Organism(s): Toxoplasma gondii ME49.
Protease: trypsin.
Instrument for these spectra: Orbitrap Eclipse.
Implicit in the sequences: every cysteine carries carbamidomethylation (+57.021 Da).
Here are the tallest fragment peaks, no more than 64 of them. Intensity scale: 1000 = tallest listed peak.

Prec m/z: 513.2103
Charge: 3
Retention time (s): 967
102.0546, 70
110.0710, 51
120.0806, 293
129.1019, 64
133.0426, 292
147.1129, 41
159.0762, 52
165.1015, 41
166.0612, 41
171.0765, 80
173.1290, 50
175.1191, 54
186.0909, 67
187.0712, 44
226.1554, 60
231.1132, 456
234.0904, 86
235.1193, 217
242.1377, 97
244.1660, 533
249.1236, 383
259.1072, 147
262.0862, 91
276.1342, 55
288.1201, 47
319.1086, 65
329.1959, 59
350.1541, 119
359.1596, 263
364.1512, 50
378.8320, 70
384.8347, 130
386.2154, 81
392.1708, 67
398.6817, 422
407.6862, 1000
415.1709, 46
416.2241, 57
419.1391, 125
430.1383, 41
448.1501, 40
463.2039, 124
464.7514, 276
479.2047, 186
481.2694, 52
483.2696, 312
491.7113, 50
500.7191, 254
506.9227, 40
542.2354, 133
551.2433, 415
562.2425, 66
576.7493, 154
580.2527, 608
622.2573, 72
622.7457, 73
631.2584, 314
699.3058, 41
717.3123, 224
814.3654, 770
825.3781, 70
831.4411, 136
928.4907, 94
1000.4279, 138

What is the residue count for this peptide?
Residues: 13.

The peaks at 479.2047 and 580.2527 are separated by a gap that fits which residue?
Spacing 101.0480 -> threonine (T), residue mass 101.0477.

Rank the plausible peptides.
EFCTGEPHTSCGR (confidence 99%)

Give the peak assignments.
y1: 175.1191
y3: 392.1708
y4: 479.2047
y5: 580.2527
y6: 717.3123
y6++: 359.1596
y7: 814.3654
y7++: 407.6862
y9: 1000.4279
y9++: 500.7191
y10++: 551.2433
y11++: 631.2584
y5-H2O: 562.2425
y6-H2O: 699.3058
y6-H2O++: 350.1541
y7-H2O++: 398.6817
y8-H2O++: 463.2039
y9-H2O++: 491.7113
y10-H2O++: 542.2354
y11-H2O++: 622.2573
y11-NH3++: 622.7457
b2-H2O: 259.1072
b3-H2O: 419.1391
a1: 102.0546
a2: 249.1236
internal-TG: 159.0762
internal-GE: 187.0712
internal-CT-CO: 234.0904
internal-PH: 235.1193
internal-CT: 262.0862
internal-TGE: 288.1201
internal-CTG: 319.1086
internal-CTGE: 448.1501
imm. H: 110.0710
imm. F: 120.0806
imm. C(cam): 133.0426

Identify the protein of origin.
SAG-related sequence SRS29A (SRS29A, S8GAG4), residues 232 to 244.